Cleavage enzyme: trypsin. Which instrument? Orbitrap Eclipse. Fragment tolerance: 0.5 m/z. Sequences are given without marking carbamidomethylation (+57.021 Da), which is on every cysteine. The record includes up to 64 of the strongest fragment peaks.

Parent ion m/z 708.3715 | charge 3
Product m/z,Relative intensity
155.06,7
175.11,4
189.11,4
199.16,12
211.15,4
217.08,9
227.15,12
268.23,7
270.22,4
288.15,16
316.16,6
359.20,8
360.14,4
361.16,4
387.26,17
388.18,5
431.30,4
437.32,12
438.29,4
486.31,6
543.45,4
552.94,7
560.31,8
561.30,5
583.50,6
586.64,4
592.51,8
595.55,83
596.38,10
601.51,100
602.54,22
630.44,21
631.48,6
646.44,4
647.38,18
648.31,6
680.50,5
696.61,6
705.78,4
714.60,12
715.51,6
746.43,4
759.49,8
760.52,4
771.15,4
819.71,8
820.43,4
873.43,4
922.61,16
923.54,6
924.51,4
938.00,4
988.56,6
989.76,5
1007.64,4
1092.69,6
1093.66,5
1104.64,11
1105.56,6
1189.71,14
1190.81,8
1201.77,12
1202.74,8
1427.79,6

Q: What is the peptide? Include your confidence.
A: SEAVVPLPEPPSSSVSSLANR
Confidence in the match: 99%

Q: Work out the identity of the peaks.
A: 175.11 y1, 189.11 a2, 199.16 b2-H2O, 217.08 b2, 270.22 b3-H2O, 288.15 b3, 359.20 a4, 387.26 b4, 388.18 b4 isotope, 486.31 b5, 552.94 y11++, 560.31 y5, 583.50 b6, 601.51 y12++, 630.44 y6-NH3, 631.48 y6-NH3 isotope, 647.38 y6, 648.31 y6 isotope, 680.50 b14-H2O++, 714.60 y14++, 746.43 y7, 771.15 y15++, 819.71 y16++, 922.61 b9, 923.54 b9 isotope, 1007.64 y10, 1104.64 y11, 1105.56 y11 isotope, 1201.77 y12, 1202.74 y12 isotope, 1427.79 y14

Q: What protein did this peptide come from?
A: Uncharacterized protein (TGME49_234270, S8GEH3), residues 1407 to 1427.

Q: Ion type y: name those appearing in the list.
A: y1, y5, y6, y7, y10, y11, y12, y14, y15 and y16.

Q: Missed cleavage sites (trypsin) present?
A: None were missed.

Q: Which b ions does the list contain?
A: b2, b3, b4, b5, b6 and b9.